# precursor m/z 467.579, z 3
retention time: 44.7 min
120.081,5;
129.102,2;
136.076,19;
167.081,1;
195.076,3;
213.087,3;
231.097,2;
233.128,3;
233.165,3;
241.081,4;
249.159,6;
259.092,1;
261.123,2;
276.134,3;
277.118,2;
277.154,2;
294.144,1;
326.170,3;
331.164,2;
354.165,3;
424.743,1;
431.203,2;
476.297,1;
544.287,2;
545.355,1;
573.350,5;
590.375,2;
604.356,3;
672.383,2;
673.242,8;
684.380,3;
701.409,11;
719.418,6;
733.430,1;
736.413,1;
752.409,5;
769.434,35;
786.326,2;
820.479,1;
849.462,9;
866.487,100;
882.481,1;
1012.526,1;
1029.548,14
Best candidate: EEIYPPKLHQF
ID confidence: 0.99
Molecular formula: C67H97N15O18
Calculated monoisotopic mass: 1399.7136 Da
Explained intensity: 84%
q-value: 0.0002
Protein: G1/S-specific cyclin-E1 (CCNE1, P24864)
Neutral mass: 1399.715 Da
Residues whose order the peaks leave open: Q10-F11
Peaks accounted for: immonium F (120.081), immonium Y (136.076), a2 (231.097), internal-YP-28 (233.128), b2-18 (241.081), internal-IY-28 (249.159), b2 (259.092), internal-YP (261.123), y2-18 (276.134), y2-17 (277.118), internal-IY (277.154), y2 (294.144), b3-18 (354.165), y3 (431.203), internal-PKLH (476.297), y4 (544.287), internal-PPKLH (573.350), internal-PKLHQ (604.356), y5 (672.383), internal-PPKLHQ (701.409), y6-17 (752.409), y6 (769.434), y7-17 (849.462), y7 (866.487), y8-17 (1012.526), y8 (1029.548)

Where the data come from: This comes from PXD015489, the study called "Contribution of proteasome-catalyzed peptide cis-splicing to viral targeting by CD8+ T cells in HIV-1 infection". Source organism: Homo sapiens. Sample conditions: strain: C8166; material: T cell line cells; treatment: uninfected; extract: HLA class I-bound peptides (W6/32 immunoprecipitation). Data were acquired on peptides that had not been treated with a protease. MS used: Orbitrap Fusion Lumos.